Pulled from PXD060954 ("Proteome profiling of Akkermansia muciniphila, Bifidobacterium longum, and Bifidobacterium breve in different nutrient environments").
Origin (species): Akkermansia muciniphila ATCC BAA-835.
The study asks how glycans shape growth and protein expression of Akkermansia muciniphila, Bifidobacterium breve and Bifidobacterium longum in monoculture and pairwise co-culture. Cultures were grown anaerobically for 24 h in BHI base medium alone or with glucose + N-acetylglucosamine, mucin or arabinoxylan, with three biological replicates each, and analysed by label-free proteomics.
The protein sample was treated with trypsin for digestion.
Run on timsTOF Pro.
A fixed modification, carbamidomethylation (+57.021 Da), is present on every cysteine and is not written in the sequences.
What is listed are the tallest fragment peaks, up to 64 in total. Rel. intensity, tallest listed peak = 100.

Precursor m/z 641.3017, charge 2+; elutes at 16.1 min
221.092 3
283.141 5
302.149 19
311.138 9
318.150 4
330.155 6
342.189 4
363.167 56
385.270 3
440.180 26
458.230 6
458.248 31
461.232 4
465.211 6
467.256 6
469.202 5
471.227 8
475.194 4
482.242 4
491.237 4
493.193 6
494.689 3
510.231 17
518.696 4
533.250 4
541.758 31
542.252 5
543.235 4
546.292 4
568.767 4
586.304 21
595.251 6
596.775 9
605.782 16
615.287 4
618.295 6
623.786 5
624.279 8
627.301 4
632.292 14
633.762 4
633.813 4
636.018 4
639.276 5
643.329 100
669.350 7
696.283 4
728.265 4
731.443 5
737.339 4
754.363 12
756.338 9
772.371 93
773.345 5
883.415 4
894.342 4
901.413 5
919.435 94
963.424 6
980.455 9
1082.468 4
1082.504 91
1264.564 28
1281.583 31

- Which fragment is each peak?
  y2 +PW: 302.15
y3 +R: 458.25
y4 +Q: 586.30
y5 +G: 643.33
y6 +E: 772.37
y7 +F: 919.44
y8 +Y: 1082.50
y8^2+: 541.76
y9^2+ +Q: 605.78
b3 +AQY: 363.17
b4 +F: 510.23
b5 +E: 639.28
b8 +GQR: 980.46
y6-H2O: 754.36
y9-H2O^2+: 596.78
b8-NH3: 963.42
precursor-H2O^2+: 632.29
int YF-CO: 283.14
int YF: 311.14
int GQR: 342.19
int YFE: 440.18
int EGQR: 471.23

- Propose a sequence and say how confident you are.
    AQYFEGQRPW - 0.99